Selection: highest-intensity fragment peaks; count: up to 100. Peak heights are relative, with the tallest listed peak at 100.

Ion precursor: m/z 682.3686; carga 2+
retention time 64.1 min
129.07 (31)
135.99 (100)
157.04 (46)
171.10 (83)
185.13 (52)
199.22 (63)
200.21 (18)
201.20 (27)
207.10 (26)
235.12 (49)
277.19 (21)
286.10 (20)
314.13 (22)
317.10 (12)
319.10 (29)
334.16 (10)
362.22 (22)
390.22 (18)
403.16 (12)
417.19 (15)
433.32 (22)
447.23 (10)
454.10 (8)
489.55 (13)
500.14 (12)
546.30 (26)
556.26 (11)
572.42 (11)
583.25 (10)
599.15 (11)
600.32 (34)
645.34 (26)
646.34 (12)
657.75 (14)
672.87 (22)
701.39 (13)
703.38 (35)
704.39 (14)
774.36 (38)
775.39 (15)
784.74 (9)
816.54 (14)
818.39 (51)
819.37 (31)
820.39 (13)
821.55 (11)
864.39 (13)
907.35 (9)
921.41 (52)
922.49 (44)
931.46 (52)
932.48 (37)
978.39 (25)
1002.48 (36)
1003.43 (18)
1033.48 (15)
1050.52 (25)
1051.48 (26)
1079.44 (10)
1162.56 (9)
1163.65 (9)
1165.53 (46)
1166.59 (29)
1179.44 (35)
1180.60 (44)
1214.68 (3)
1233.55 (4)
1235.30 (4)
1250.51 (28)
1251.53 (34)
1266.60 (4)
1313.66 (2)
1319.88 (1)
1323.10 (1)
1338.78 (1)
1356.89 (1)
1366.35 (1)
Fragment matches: y1-H2O 129.07, imm(Y) 135.99, a2 171.10, b2 199.22, y3 319.10, a3 334.16, b3 362.22, y4 390.22, b4 433.32, b5 546.30, y11++ or y6-NH3 583.25, y6 600.32, y7 703.38, y7 13C 704.39, y8 818.39, y8 13C 819.37, y9 931.46, y9 13C 932.48, y10 1002.48, y10 13C 1003.43, y11 1165.53, y11 13C 1166.59
Candidate: VVYALDCPLATAK
Estimated confidence: very high
Explained intensity: 45%
Cleavages seen: 8 of 12
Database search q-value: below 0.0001
Precursor neutral mass: 1362.723 Da
Residues the ladder does not order: P8-L9, T11-K13

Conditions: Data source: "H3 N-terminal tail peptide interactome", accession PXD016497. Sample source (organism): Xenopus laevis. Experimental condition: material: egg extract; extract: biotinylated H3.3 N-terminal tail peptide pull-down, streptavidin beads. The digest was prepared with trypsin. Fragment spectra were generated by HCD and measured on Orbitrap Fusion. Expect fragment mass errors of up to 0.5 m/z.